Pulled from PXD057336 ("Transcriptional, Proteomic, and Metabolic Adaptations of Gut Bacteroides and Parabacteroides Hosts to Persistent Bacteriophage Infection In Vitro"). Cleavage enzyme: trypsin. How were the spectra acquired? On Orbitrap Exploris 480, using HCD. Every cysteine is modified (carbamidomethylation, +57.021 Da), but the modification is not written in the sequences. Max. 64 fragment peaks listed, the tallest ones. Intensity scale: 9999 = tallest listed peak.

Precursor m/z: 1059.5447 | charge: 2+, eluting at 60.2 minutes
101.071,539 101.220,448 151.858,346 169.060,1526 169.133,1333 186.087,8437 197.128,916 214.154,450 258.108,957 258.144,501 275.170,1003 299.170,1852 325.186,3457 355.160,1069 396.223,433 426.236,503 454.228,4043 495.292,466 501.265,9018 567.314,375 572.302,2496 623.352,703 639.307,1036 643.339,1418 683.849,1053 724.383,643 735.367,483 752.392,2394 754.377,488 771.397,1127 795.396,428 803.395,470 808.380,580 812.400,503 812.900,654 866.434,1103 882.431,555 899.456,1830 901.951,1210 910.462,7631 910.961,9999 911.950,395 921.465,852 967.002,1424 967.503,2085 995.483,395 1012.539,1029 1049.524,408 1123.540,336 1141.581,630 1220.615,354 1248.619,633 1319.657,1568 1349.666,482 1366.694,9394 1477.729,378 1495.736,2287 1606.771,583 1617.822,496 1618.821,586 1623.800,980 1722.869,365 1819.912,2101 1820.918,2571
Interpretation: GQIPVQEPQEIQQAAPEQK (0.99)
PTMs: none
Chemical formula: C91H148N26O32
Calculated mass: 2117.0753 Da
Precursor mass error: -0.2 ppm
Cleavages seen: 14 of 18
Measured neutral mass: 2117.075 Da
Order taken from the database: G1-Q2, P8-Q9, P16-E17, Q18-K19
Matched peaks: 275.170 = y2, 501.265 = y4, 572.302 = y5, 643.339 = y6, 771.397 = y7, 899.456 = y8, 1012.539 = y9, 1141.581 = y10, 1366.694 = y12, 683.849 = y12++, 1495.736 = y13, 1623.800 = y14, 812.400 = y14++, 1722.869 = y15, 1819.912 = y16, 910.462 = y16++, 967.002 = y17++, 186.087 = b2, 299.170 = b3, 396.223 = b4, 495.292 = b5, 623.352 = b6, 752.392 = b7, 1617.822 = b15, 258.144 = y2-NH3, 754.377 = y7-NH3, 882.431 = y8-NH3, 1349.666 = y12-NH3, 1477.729 = y13-H2O, 1606.771 = y14-NH3, 803.395 = y14-H2O++, 901.951 = y16-NH3++, 169.060 = b2-NH3, 735.367 = b7-NH3, 169.133 = int PV-CO, 197.128 = int PV, 258.108 = int QE, 325.186 = int PVQ, 355.160 = int QEP, 454.228 = int PVQE, 101.071 = immonium Q, 812.900 = y14++ 13C, 910.961 = y16++ 13C, 967.503 = y17++ 13C, 1618.821 = b15 13C, 1820.918 = y16 13C